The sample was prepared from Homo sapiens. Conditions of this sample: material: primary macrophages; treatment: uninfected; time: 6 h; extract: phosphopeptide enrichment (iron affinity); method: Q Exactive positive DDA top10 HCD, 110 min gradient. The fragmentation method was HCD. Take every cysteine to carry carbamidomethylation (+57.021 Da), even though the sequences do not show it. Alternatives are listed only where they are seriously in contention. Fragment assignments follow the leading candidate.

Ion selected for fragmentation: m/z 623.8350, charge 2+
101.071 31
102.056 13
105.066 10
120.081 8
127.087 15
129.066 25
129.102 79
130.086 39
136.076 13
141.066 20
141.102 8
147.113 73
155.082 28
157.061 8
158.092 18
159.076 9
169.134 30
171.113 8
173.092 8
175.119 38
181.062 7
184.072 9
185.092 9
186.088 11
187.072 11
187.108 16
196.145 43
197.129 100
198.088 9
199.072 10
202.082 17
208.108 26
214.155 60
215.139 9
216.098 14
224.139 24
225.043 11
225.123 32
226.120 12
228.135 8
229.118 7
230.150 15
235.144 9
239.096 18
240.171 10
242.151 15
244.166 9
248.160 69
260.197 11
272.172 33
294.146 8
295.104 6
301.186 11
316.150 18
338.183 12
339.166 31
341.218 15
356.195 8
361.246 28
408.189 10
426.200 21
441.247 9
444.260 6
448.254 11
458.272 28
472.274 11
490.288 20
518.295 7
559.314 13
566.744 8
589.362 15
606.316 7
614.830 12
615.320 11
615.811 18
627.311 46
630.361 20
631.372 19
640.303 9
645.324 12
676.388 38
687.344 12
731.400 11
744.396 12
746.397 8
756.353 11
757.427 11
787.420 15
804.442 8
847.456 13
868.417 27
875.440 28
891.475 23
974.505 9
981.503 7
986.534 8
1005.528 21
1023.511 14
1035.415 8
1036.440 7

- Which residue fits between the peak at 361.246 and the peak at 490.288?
  The observed gap, 129.042, agrees with the residue mass of glutamate (E), 129.043.

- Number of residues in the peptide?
  11 amino acid residues.

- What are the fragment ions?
  147.113 y1
248.160 y2
361.246 y3
490.288 y4
589.362 y5
676.388 y6
804.442 y7
891.475 y8
1005.528 y9
242.151 b2
356.195 b3
129.102 y1-H2O
130.086 y1-NH3
230.150 y2-H2O
472.274 y4-H2O
787.420 y7-NH3
224.139 b2-H2O
225.123 b2-NH3
338.183 b3-H2O
339.166 b3-NH3
426.200 b4-NH3
640.303 b6-H2O
868.417 b8-H2O
981.503 b9-H2O
101.071 a1
214.155 a2
614.830 p-H2O^2
615.320 p-NH3^2
316.150 SVE internal
102.056 Imm-E

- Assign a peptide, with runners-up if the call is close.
  QLNSQSVEITK (99%)